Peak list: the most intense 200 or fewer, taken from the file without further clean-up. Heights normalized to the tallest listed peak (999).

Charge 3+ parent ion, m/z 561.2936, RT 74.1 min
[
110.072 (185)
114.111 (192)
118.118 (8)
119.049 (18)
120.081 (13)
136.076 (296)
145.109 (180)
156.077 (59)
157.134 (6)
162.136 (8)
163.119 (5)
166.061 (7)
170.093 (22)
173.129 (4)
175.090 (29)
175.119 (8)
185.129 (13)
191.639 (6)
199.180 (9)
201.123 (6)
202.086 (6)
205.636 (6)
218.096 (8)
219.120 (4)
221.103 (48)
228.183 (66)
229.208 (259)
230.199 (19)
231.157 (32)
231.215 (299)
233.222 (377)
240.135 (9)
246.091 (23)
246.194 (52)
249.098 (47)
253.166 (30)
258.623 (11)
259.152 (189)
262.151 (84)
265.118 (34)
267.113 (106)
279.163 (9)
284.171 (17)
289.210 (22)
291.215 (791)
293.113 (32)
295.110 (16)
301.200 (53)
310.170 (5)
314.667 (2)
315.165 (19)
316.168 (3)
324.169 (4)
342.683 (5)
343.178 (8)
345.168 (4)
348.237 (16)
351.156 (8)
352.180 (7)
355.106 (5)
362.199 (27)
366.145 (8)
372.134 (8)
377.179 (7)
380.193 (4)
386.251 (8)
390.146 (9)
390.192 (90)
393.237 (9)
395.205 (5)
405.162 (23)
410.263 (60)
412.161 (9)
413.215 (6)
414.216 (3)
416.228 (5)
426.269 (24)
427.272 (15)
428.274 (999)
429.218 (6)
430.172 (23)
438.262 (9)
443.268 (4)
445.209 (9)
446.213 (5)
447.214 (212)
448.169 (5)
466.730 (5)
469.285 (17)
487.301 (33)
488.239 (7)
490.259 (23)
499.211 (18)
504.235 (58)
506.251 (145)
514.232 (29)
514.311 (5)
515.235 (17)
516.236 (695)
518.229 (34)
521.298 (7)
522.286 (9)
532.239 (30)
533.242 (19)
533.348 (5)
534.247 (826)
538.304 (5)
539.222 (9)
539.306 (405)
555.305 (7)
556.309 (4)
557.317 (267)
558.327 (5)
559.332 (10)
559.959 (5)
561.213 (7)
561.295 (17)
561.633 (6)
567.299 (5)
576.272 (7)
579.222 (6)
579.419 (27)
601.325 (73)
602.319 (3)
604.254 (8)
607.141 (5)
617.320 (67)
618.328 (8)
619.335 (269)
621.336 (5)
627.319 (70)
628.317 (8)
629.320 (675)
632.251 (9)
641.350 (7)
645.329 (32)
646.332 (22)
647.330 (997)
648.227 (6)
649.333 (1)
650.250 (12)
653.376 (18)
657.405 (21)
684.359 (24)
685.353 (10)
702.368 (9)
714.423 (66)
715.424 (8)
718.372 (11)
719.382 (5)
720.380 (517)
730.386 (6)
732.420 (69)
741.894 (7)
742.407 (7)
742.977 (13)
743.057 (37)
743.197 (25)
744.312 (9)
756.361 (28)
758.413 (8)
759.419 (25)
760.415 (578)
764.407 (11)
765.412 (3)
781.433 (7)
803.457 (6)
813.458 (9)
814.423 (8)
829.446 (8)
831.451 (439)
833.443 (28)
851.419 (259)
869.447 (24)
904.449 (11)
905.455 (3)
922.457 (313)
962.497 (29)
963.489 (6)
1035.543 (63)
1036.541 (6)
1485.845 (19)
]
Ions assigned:
428.274,y2+
647.330,b5+
534.247,b4+
291.215,y1+
516.236,b4-H2O+
629.320,b5-H2O+
760.415,b6+
720.380,y4+
831.451,b7+
539.306,y3-H2O+
922.457,y6+
136.076,immonium Y
619.335,a5+
557.317,y3+
851.419,y5+
447.214,b3+
114.111,tag reporter
259.152,b1+
110.072,immonium H
145.109,whole tag
506.251,a4+
390.192,b2+
732.420,a6+
1035.543,y7+
410.263,y2-H2O+
265.118,int YE-CO
293.113,int YE
231.157,a1+
962.497,b8+
362.199,a2+
430.172,int YEH
561.295,precursor+++
295.110,int MY
185.129,int IA
904.449,y6-H2O+
702.368,y4-H2O+
412.161,int YEH-H2O
279.163,y3++
814.423,b7-NH3+
366.145,int AMY
561.213,int MYEH
742.407,b6-H2O+
352.180,y4-NH3++
803.457,a7+
1036.541,y7+ iso1
201.123,int SL
157.134,int IA-CO
561.633,precursor+++ iso1
173.129,int SL-CO
316.168,int IAM
905.455,y6-H2O+ iso1
Suggested sequence: (itraq4)-NMGSLIAMYEHK(itraq4)
Posterior probability: 0.99
PTMs: an iTRAQ 4-plex tag on the N-terminus and an iTRAQ 4-plex tag on K12; Error: +1.1 ppm; Source protein: Glucose-6-phosphate isomerase 1 (pgi1, Q5F8P8); Protein positions: 479-490; Taxon: Neisseria gonorrhoeae; Measured neutral mass: 1680.859 Da; Residues whose order the peaks leave open: none

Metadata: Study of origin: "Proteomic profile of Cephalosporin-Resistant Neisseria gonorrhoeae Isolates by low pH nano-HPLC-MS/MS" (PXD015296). Sample source (organism): Neisseria gonorrhoeae. Sample conditions: material: cells; medium: GC agar; time: 20 h growth; extract: whole-cell lysate, tryptic peptides; itraq channels: reference strain ATCC 49226 (114) and three cephalosporin-resistant clinical isolates (115, 116, 117). Enzyme: trypsin. Analysis was carried out on Q Exactive.